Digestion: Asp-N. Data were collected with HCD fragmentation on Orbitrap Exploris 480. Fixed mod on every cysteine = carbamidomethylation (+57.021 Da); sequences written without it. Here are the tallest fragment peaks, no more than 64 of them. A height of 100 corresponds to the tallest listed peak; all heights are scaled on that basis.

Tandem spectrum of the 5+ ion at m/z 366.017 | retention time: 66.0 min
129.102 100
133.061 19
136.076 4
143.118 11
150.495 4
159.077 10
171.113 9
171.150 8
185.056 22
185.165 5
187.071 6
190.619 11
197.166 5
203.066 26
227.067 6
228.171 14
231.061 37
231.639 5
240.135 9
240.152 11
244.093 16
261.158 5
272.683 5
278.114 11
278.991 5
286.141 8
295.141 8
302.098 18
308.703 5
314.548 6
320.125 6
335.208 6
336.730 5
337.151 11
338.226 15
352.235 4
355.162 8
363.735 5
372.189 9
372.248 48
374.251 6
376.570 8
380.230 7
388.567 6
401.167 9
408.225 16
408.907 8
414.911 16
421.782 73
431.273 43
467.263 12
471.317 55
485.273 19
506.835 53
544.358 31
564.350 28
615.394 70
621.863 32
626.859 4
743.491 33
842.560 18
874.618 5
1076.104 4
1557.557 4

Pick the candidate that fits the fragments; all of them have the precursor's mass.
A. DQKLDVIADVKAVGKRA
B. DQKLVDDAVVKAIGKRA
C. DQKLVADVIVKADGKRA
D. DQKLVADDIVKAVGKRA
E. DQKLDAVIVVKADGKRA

B, namely DQKLVDDAVVKAIGKRA.

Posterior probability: 0.99
Peak labels: [(143.118, "int. AV-CO"), (159.077, "int. DA-CO"), (171.113, "int. AV"), (187.071, "int. DA"), (203.066, "int. DD-CO"), (227.067, "b2-NH3"), (228.171, "int. VK"), (231.061, "int. DD"), (244.093, "b2"), (272.683, "y5(2+)"), (286.141, "int. DAV"), (302.098, "int. DDA"), (314.548, "y9(3+)"), (338.226, "y10(3+)"), (355.162, "b3-NH3"), (363.735, "y7-NH3(2+)"), (372.189, "b3"), (372.248, "y7(2+)"), (374.251, "y3"), (376.570, "y11(3+)"), (401.167, "int. VDDA"), (414.911, "y12(3+)"), (421.782, "y8(2+)"), (431.273, "y4"), (467.263, "b4-H2O"), (471.317, "y9(2+)"), (485.273, "b4"), (506.835, "y10(2+)"), (544.358, "y5"), (564.350, "y11(2+)"), (615.394, "y6"), (621.863, "y12(2+)"), (743.491, "y7"), (842.560, "y8")]